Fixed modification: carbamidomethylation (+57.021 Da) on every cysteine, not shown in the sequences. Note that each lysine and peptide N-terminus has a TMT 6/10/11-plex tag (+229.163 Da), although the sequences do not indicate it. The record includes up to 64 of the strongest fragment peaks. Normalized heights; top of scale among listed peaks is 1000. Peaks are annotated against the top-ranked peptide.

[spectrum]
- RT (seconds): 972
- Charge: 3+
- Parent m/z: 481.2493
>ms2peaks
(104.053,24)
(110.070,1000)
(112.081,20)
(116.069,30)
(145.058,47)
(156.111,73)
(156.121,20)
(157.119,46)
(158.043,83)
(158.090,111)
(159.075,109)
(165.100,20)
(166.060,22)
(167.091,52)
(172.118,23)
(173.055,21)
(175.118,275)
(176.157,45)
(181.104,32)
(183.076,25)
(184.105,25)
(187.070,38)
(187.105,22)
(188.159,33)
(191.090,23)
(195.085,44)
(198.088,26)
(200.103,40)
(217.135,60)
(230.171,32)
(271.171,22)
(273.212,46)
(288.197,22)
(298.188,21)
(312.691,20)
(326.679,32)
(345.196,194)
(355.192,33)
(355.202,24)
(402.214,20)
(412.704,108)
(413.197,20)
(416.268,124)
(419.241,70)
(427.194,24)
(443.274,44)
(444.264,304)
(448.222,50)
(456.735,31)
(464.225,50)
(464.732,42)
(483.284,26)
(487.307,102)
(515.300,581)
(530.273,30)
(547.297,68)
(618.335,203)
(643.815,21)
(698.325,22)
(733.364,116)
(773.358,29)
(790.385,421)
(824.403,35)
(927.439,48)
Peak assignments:
104.053	Imm-M
110.070	Imm-H
145.058	internal-GD-CO
158.090	y_1-NH3
159.075	internal-DA-CO
167.091	internal-HG-CO
173.055	internal-GD
175.118	y_1
187.070	internal-DA
195.085	internal-HG
200.103	internal-AQ
271.171	y_2-NH3
288.197	y_2
326.679	b_4 2+
345.196	b_1
355.192	b_5 2+
402.214	y_3-NH3
412.704	b_6 2+
416.268	a_2
419.241	y_3
444.264	b_2
448.222	b_7 2+
464.225	y_8 2+
487.307	a_3
515.300	b_3
530.273	y_4-NH3
547.297	y_4
618.335	y_5
733.364	y_6
773.358	y_7-NH3
790.385	y_7
824.403	b_6
927.439	y_8
Possible peptides: {"DVAHGDAQMIR": 0.99}
PTMs: only the fixed ones; Molecular formula: C57[13C]4H101N18[15N]O19S; Calculated mass: 1440.7346 Da; Precursor mass error: -5.9 ppm; Intensity explained: 82%; Protein match: Golgi apparatus protein 1 (HaLaN_05313, A0A699YL69); Protein positions: 398-408; Neutral mass: 1440.726 Da; Order not shown by the fragments: none

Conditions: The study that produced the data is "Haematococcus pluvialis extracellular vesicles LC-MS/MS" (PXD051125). Experimental condition: organism: Haematococcus pluvialis; material: extracellular vesicles from culture medium; treatment: high light (350 µmol/m2/s) and sodium acetate (45 mM) stress; extract: exosome protein extraction kit, tryptic peptides; method: TMT labelling, HPLC fractionation, LC-MS/MS. Protease used: trypsin.